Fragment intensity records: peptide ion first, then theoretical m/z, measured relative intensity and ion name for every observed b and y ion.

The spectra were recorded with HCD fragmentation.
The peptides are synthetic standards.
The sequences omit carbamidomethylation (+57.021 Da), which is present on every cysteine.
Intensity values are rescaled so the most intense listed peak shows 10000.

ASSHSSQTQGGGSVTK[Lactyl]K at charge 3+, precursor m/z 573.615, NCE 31
147.113 / 2019 y1; 274.176 / 854 y4++; 279.119 / 263 b6++;
343.149 / 1591 b7++; 347.229 / 3589 y2; 383.167 / 701 b4;
448.277 / 7432 y3; 467.254 / 668 y9++; 470.199 / 2473 b5;
486.212 / 1168 b10++; 543.234 / 519 b12++; 547.345 / 1569 y4;
634.377 / 2681 y5; 685.290 / 4905 b7; 691.398 / 2888 y6;
748.420 / 2496 y7; 786.338 / 2793 b8; 805.441 / 10000 y8;
914.396 / 612 b9; 933.500 / 201 y9

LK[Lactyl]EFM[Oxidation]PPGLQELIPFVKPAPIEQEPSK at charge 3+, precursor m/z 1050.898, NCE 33
147.113 / 2649 y1; 234.145 / 873 y2; 314.207 / 7871 b2;
331.198 / 3491 y3; 443.250 / 5986 b3; 735.404 / 3706 y13++;
737.354 / 2073 b5; 783.930 / 1760 y14++; 927.478 / 3540 y8;
1095.568 / 10000 y10; 1101.565 / 1059 b9; 1207.670 / 8267 y22++;
1223.663 / 2002 y11; 1566.853 / 6953 y14

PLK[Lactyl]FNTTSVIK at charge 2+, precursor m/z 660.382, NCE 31
147.113 / 9229 y1; 211.144 / 5938 b2; 260.197 / 5811 y2;
359.265 / 882 y3; 411.260 / 9502 b3; 437.737 / 178 b7++;
446.297 / 1458 y4; 455.256 / 688 y8++; 547.345 / 953 y5;
555.314 / 1177 y9++; 558.329 / 2074 b4; 611.856 / 407 y10++;
648.393 / 1118 y6; 672.372 / 945 b5; 762.436 / 3965 y7;
773.419 / 249 b6; 874.467 / 643 b7; 909.504 / 10000 y8;
961.499 / 947 b8; 1060.567 / 320 b9; 1109.620 / 7637 y9;
1173.651 / 49 b10; 1222.704 / 2856 y10

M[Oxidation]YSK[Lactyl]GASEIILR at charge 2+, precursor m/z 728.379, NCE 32
175.119 / 6812 y1; 288.203 / 2220 y2; 311.106 / 3792 b2;
398.138 / 1186 b3; 401.287 / 1523 y3; 514.371 / 912 y4;
528.239 / 79 b9++; 529.814 / 304 y9++; 598.254 / 207 b4;
641.323 / 380 b11++; 726.313 / 211 b6; 730.446 / 2676 y6;
801.483 / 2266 y7; 813.345 / 43 b7; 858.504 / 10000 y8;
1058.620 / 2522 y9; 1145.652 / 4438 y10; 1281.640 / 1032 b11;
1308.716 / 872 y11

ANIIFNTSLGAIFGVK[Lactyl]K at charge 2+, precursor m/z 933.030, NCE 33
147.113 / 979 y1; 186.087 / 10000 b2; 299.171 / 7666 b3;
347.229 / 2971 y2; 412.255 / 1049 b4; 446.297 / 509 y3;
503.319 / 2089 y4; 559.324 / 449 b5; 650.387 / 3064 y5;
763.471 / 1272 y6; 834.508 / 973 y7; 891.530 / 3005 y8;
1004.614 / 926 y9; 1091.646 / 1912 y10; 1192.694 / 984 y11;
1306.737 / 1564 y12; 1453.805 / 2106 y13; 1566.889 / 745 y14

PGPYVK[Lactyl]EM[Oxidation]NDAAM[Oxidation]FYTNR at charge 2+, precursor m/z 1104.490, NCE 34
155.081 / 4480 b2; 175.119 / 7256 y1; 252.134 / 1987 b3;
289.162 / 1517 y2; 390.210 / 3232 y3; 415.198 / 10000 b4;
514.266 / 7056 b5; 553.273 / 2878 y4; 700.341 / 2064 y5;
714.382 / 2300 b6; 843.425 / 1799 b7; 989.451 / 2371 y8;
990.460 / 2917 b8; 1218.521 / 2465 y10

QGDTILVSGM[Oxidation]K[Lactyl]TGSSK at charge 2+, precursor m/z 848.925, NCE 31
147.113 / 1792 y1; 186.087 / 820 b2; 234.145 / 552 y2;
301.114 / 1036 b3; 321.177 / 64 y3; 378.198 / 1526 y4;
402.162 / 1907 b4; 479.246 / 2888 y5; 515.246 / 332 b5;
628.330 / 1591 b6; 679.362 / 2915 y6; 727.398 / 594 b7;
814.430 / 327 b8; 826.398 / 501 y7; 871.452 / 341 b9;
883.419 / 2113 y8; 970.451 / 10000 y9; 1069.519 / 5737 y10;
1182.604 / 5273 y11; 1295.688 / 2219 y12; 1376.673 / 311 b13;
1396.735 / 356 y13; 1511.762 / 288 y14

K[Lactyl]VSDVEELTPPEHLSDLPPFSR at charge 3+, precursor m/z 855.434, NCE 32
175.119 / 2373 y1; 300.192 / 2292 b2; 301.163 / 110 b5++;
387.224 / 459 b3; 430.206 / 506 b7++; 502.251 / 1058 b4;
506.272 / 177 y4; 584.809 / 1101 y10++; 601.319 / 657 b5;
603.325 / 1963 y5; 697.857 / 267 y12++; 716.409 / 1718 y6;
746.383 / 10000 y13++; 796.907 / 806 y14++; 823.917 / 1715 b14++;
853.449 / 92 y15++; 859.404 / 465 b7; 917.970 / 635 y16++;
918.468 / 972 y8; 972.488 / 109 b8; 981.489 / 35 b17++;
1031.552 / 923 y9; 1032.026 / 295 y18++; 1073.536 / 35 b9;
1078.542 / 34 b19++; 1089.539 / 388 y19++; 1133.055 / 1388 y20++;
1168.611 / 48 y10; 1182.589 / 1220 y21++; 1297.654 / 47 y11;
1491.759 / 2157 y13; 1592.807 / 597 y14

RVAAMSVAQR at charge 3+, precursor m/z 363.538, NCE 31
175.119 / 2507 y1; 187.611 / 322 y3++; 199.629 / 68 b4++;
237.145 / 170 y4++; 256.177 / 135 b2; 265.149 / 17 b5++;
280.661 / 35 y5++; 303.178 / 1355 y2; 308.665 / 474 b6++;
327.214 / 931 b3; 374.215 / 10000 y3; 398.251 / 6230 b4;
417.219 / 1370 y8++; 473.283 / 2500 y4; 529.292 / 3220 b5;
560.315 / 3926 y5; 616.324 / 2395 b6; 691.356 / 72 y6;
715.392 / 545 b7